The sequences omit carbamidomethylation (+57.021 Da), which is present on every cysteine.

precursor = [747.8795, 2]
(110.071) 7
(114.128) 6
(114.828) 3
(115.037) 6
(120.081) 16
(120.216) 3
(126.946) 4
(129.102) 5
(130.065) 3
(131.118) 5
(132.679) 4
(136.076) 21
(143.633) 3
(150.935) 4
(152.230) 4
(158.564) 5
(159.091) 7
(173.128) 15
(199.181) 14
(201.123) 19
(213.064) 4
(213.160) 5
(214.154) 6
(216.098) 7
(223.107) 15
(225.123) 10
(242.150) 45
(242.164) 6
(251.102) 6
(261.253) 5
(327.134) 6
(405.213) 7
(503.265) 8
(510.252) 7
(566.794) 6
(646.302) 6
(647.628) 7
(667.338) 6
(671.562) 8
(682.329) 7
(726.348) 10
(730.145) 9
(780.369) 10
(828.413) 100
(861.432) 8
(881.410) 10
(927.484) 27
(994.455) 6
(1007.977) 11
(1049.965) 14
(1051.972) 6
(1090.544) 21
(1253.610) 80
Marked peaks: y(6) at 828.41; y(7) +V at 927.48; y(8) +Y at 1090.54; y(9) +Y at 1253.61; b(2) +LQ at 242.15; b(3) +Y at 405.21; b(5) +YV at 667.34; y(10)-H2O^2 at 682.33; b(2)-NH3 at 225.12; a(2) at 214.15; int. YY at 327.13; imm(F) at 120.08; imm(Y) at 136.08; imm(W) at 159.09
Top candidate: LQYYVPENFWK[+8.0142]
Reliability: 0.70
Could also be: -
Neutral mass: 1493.744 Da

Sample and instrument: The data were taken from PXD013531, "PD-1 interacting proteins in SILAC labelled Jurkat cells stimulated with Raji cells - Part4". Species sampled: Homo sapiens. Sample conditions: strain: Jurkat T cells with heavy-labelled Raji B cells; material: PD-1-OST affinity-purified complexes from cell lysate; extract: Strep-Tactin affinity purification. enzyme=trypsin. Measurements were performed with Orbitrap Fusion Lumos as the instrument. Peaks come from MaxQuant's processed lists, in which most multiply charged fragments are given as 1+.